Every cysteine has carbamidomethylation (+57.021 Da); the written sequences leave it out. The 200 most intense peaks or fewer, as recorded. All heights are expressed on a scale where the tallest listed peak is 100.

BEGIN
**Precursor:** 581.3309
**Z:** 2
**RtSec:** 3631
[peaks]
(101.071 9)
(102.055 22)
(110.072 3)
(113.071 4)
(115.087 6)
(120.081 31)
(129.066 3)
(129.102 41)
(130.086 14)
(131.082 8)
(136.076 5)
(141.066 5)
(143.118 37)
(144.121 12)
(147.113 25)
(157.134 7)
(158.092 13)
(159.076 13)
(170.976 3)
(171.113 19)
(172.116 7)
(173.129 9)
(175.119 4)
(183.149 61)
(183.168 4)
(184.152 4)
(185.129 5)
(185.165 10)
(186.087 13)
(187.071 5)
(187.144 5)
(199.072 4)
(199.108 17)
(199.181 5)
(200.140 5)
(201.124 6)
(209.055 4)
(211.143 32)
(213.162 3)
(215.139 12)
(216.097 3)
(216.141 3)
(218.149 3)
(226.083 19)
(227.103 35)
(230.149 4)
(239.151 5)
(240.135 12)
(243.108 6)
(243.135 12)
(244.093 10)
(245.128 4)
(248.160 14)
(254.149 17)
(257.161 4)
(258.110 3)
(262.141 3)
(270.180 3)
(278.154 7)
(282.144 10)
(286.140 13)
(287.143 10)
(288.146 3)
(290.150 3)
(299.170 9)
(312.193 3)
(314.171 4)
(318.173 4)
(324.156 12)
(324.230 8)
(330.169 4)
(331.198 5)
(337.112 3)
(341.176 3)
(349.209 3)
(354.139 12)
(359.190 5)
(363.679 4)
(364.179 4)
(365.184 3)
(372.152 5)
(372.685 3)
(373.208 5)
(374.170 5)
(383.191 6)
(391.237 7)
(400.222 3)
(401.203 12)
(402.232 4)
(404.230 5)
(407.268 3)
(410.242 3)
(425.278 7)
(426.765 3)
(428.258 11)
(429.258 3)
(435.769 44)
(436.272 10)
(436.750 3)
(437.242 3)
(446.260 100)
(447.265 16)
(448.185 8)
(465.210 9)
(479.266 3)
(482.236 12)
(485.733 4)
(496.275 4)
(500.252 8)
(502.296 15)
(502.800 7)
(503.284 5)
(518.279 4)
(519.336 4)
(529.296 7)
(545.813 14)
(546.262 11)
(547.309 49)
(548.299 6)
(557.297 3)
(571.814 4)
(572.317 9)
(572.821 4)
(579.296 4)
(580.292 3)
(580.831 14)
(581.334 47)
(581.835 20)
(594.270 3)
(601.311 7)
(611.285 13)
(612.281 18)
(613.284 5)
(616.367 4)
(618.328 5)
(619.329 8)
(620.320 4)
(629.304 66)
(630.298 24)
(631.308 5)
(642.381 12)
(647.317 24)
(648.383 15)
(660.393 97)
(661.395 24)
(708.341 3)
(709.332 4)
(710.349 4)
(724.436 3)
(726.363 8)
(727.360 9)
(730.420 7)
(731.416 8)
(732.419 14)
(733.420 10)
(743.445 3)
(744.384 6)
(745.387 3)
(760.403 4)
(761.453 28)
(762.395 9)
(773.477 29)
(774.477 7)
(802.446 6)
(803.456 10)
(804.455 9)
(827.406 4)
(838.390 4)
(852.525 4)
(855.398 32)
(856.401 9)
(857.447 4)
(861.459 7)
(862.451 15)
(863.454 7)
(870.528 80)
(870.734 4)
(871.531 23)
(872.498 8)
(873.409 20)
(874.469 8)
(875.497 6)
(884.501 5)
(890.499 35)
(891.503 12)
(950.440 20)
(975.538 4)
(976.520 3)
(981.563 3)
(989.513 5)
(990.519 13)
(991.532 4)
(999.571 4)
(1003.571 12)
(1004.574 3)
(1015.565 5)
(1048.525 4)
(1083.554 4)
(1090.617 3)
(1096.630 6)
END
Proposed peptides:
1. ASLEIEKLMK, moderate, 75%
2. ASLELEKLMK, very low, 25%
I/L variants: identical fragment masses.
Precursor neutral mass: 1160.647 Da
Marked peaks, assuming the first:
- imm. E, 102.055
- y(1)-H2O, 129.102
- y(1)-NH3, 130.086
- a(2), 131.082
- b(2)-H2O, 141.066
- y(1), 147.113
- b(2), 159.076
- b(3)-H2O, 254.149
- y(2), 278.154
- a(4), 373.208
- b(4)-H2O, 383.191
- y(3), 391.237
- b(4), 401.203
- y(7)-H2O(2+), 436.750
- y(7)-NH3(2+), 437.242
- b(5)-H2O, 496.275
- y(8)(2+), 502.296
- y(8)(2+) 13C, 502.800
- y(4), 519.336
- y(9)(2+), 545.813
- p(2+), 581.334
- p(2+) 13C, 581.835
- y(5), 648.383
- y(6)-H2O, 743.445
- y(6), 761.453
- y(7)-H2O, 872.498
- b(8), 884.501
- y(7), 890.499
- y(7) 13C, 891.503
- y(9), 1090.617

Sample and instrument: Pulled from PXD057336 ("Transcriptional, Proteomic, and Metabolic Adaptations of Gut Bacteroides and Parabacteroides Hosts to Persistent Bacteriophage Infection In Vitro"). Digestion was done with trypsin. Instrument: Orbitrap Exploris 480; fragmentation: HCD.